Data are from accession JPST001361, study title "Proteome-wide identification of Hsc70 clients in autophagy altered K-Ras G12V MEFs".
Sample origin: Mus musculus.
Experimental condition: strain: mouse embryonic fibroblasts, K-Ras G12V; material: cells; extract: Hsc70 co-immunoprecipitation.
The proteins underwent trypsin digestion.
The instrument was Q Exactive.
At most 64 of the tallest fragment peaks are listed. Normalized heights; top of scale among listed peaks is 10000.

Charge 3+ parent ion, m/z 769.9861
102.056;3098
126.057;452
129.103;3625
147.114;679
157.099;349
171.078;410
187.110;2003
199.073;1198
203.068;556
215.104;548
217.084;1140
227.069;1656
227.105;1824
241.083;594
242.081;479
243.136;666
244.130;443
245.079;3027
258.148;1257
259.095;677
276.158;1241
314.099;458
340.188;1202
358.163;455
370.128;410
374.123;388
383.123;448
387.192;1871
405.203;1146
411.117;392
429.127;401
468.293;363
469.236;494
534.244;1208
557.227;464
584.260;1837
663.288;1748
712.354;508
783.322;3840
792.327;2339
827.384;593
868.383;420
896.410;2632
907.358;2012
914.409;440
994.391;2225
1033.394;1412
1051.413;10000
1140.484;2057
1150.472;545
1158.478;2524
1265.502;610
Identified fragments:
m/z 147.11: y1
m/z 276.16: y2
m/z 405.20: y3
m/z 534.24: y4
m/z 663.29: y5
m/z 792.33: y6
m/z 907.36: y7
m/z 994.39: y8
m/z 1051.41: y9
m/z 1150.47: y10
m/z 1265.50: y11
m/z 217.08: b2
m/z 914.41: b8
m/z 1158.48: b10
m/z 129.10: y1-H2O
m/z 258.15: y2-H2O
m/z 387.19: y3-H2O
m/z 1033.39: y9-H2O
m/z 199.07: b2-H2O
m/z 314.10: b3-H2O
m/z 429.13: b4-H2O
m/z 557.23: b5-H2O
m/z 783.32: b7-H2O
m/z 896.41: b8-H2O
m/z 1140.48: b10-H2O
m/z 102.06: a1
m/z 157.10: internal-VG
m/z 187.11: internal-DV-CO
m/z 203.07: internal-SD
m/z 215.10: internal-DV
m/z 227.07: internal-ED-H2O
m/z 227.11: internal-PE
m/z 241.08: internal-EE-H2O
m/z 243.14: internal-EI
m/z 244.13: internal-DK
m/z 245.08: internal-ED
m/z 259.10: internal-EE
m/z 340.19: internal-PEI
m/z 358.16: internal-IED
m/z 374.12: internal-DEE
m/z 469.24: internal-PEIE
m/z 584.26: internal-PEIED
Matches:
* ESDDKPEIEDVGSDEEEEEK: firm
PTMs: none; Elemental formula: C92H142N22O47; Monoisotopic mass: 2306.9398 Da; Mass error: -1.4 ppm; Matched intensity: 94%; Bond coverage: 13 of 19; Protein match: Heat shock protein HSP 90-alpha (Hsp90aa1, P07901); Residues the ladder does not order: E1-S2, D3-I8